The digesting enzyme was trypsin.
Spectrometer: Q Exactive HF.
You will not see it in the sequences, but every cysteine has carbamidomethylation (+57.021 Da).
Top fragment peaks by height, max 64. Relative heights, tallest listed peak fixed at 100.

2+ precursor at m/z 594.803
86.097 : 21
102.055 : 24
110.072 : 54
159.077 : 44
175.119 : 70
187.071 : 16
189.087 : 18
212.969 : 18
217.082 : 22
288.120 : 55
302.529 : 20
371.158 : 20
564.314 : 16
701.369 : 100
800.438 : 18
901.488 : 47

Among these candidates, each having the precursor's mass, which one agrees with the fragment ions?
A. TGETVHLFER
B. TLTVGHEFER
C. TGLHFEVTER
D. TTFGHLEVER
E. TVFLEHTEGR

A, i.e. TGETVHLFER.

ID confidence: confident, 99%
Marked peaks: 86.097 -> imm L/I | 102.055 -> imm E | 110.072 -> imm H | 159.077 -> b2 | 175.119 -> y1 | 187.071 -> internal-GE | 288.120 -> b3 | 371.158 -> b4-18 | 564.314 -> y4 | 701.369 -> y5 | 800.438 -> y6 | 901.488 -> y7